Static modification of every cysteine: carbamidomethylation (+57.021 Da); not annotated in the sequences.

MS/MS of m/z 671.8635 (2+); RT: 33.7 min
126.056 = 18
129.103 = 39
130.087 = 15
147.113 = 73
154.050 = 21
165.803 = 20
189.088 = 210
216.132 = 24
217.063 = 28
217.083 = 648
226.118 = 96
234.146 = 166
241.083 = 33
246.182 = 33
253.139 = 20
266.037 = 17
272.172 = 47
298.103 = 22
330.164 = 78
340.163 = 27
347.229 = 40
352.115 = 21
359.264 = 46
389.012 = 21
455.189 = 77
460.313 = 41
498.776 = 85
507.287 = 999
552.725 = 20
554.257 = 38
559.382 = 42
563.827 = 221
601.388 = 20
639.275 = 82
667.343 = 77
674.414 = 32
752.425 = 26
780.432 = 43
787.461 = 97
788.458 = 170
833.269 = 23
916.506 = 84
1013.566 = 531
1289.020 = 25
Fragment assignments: y(1) = 147.113, y(2) = 234.146, y(3) = 347.229, y(4) = 460.313, y(5) = 559.382, y(6) = 674.414, y(7) = 788.458, y(8) = 916.506, y(9) = 1013.566, y(9)^2+ = 507.287, y(10)^2+ = 563.827, b(2) = 217.083, b(3) = 330.164, y(1)-18 = 129.103, y(1)-17 = 130.087, y(2)-18 = 216.132, y(9)-17^2+ = 498.776, a(2) = 189.088, internal-PQ = 226.118, internal-PQN = 340.163, internal-PQND = 455.189, internal-PQNDV = 554.257, internal-PQNDVL = 667.343
Top candidate: SELPQNDVLLSK
Reliability: firm, 99%
Modifications: none
Elemental formula: C58H99N15O21
Explained intensity: 85%
Bonds covered: 10 of 11
Protein: Protein TASOR 2 (TASOR2, Q5VWN6)
Measured neutral mass: 1341.712 Da
Order taken from the database: S1-E2

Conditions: Organism(s): Homo sapiens. Fragmentation | HCD.